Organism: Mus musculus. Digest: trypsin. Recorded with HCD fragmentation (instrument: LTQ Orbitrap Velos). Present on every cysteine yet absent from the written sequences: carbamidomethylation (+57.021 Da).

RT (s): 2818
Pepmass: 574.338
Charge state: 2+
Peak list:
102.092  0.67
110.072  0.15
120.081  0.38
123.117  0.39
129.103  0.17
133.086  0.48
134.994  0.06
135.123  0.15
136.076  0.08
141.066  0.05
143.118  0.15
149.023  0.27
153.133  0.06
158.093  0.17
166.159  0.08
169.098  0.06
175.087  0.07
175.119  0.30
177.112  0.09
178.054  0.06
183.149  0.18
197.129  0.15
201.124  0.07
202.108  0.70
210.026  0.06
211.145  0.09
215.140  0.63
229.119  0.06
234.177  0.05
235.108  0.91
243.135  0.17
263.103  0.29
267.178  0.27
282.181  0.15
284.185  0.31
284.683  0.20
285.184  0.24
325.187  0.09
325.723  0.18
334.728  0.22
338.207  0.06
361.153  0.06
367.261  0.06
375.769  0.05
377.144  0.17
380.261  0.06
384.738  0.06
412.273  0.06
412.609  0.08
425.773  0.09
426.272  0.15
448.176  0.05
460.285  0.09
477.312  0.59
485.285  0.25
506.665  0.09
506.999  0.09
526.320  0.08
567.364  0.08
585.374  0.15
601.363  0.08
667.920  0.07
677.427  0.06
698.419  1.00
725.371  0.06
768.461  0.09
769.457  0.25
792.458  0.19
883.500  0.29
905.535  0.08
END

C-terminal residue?
Lysine (K)

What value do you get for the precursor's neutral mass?
The neutral mass is 1146.661 Da, from (m/z − 1.00728) × 2.

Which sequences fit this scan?
ELLDSLPLNK[Label:13C(6)]
Confidence in the match: very high, 99%

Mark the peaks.
153.133 y1+
267.178 y2+
380.261 y3+
477.312 y4+
677.427 y6+
792.458 y7+
905.535 y8+
243.135 b2+
135.123 y1-H2O+
460.285 y4-NH3+
338.207 b3-H2O+
215.140 a2+

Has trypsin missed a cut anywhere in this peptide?
Count: 0.

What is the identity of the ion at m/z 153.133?
What appears at m/z 153.133 is y1+, namely the last residue (K), charge 1+.

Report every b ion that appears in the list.
b2.

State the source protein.
Cell division cycle protein 16 homolog (Cdc16, Q8R349), residues 183 to 192.